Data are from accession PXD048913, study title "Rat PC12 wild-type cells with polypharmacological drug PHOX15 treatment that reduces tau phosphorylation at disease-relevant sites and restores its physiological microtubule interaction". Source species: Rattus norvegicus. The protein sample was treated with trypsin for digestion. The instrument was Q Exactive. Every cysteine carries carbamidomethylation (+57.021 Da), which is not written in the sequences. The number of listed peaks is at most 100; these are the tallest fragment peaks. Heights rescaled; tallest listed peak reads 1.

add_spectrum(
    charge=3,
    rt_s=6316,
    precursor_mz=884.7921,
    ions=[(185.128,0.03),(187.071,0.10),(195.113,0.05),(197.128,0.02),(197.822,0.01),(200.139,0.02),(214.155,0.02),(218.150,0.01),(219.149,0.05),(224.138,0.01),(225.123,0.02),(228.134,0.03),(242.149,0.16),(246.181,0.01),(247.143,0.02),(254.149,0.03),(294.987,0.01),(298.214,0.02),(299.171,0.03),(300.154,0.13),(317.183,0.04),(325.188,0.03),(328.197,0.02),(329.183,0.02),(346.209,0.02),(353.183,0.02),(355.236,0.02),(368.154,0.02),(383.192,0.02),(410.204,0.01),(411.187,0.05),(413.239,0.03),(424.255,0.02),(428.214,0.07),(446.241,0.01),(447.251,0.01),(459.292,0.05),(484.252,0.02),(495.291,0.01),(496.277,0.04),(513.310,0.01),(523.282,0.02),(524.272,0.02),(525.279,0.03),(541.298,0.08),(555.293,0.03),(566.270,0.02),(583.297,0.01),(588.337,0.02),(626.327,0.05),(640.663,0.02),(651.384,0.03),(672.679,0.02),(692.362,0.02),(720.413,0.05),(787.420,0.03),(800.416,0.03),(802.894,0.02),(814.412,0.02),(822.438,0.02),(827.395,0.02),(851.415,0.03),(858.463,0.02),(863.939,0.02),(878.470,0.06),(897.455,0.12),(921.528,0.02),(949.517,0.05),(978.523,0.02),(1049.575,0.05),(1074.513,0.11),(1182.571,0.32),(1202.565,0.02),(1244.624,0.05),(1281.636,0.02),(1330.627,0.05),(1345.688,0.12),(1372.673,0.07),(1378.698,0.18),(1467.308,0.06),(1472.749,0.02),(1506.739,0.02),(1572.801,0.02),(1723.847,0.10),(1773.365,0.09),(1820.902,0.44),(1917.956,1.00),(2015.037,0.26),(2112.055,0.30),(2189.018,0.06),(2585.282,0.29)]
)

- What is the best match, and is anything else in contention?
  GELQLPPPPPPGHYGAWAAQELQAK
Probability correct: 0.99
Also possible: nothing close

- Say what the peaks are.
  218.150 is y2 | 346.209 is y3 | 459.292 is y4 | 588.337 is y5 | 787.420 is y7 | 858.463 is y8 | 1472.749 is y13 | 1723.847 is y16 | 1820.902 is y17 | 1917.956 is y18 | 2015.037 is y19 | 2112.055 is y20 | 187.071 is b2 | 300.154 is b3 | 428.214 is b4 | 541.298 is b5 | 200.139 is y2-H2O | 328.197 is y3-H2O | 329.183 is y3-NH3 | 410.204 is b4-H2O | 411.187 is b4-NH3 | 523.282 is b5-H2O | 524.272 is b5-NH3 | 1244.624 is b24-H2O++ | 195.113 is int(PP) | 214.155 is int(LQ-CO) | 242.149 is int(LQ) | 355.236 is int(LQL) | 446.241 is int(PPPPG) | 583.297 is int(PPPPGH)
Looks chimeric with: AVQGGAAAPVVGAVQPVPGMPPMTQAPR (3+, m/z 885.47): 299.171 is b3 | 484.252 is b6 | 626.327 is b8 | 897.455 is y8 | 1049.575 is b13 | 1182.571 is y11 | 1281.636 is y12 | 1378.698 is y13